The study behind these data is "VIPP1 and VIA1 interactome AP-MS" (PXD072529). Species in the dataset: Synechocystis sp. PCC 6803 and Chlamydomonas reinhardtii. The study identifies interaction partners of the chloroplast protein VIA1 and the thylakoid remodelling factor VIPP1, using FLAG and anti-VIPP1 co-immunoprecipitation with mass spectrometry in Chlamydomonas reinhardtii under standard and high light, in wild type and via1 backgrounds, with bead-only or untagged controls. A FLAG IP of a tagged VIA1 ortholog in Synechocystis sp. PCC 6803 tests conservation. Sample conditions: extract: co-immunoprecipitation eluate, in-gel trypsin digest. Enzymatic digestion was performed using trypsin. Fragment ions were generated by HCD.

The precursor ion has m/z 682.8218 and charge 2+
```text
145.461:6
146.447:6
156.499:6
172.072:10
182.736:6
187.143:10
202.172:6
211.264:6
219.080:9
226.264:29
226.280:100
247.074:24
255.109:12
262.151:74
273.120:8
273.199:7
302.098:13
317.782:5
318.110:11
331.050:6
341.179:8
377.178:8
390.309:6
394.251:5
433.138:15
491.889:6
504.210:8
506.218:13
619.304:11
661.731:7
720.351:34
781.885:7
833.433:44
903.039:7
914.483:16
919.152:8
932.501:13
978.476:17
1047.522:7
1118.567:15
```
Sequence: MDADVLTIEN(+0.98)SR
Match probability: 99%
Modifications: deamidation on N10; Elemental formula: C55H93N15O23S; Theoretical neutral mass: 1363.6289 Da; Mass error: +0.1 ppm; Cleavages seen: 9 of 11; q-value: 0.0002
Explained peaks: 262.151 y2, 377.178 y3, 506.218 y4, 619.304 y5, 720.351 y6, 833.433 y7, 932.501 y8, 1047.522 y9, 1118.567 y10, 247.074 b2, 318.110 b3, 433.138 b4, 219.080 a2, 302.098 int. DAD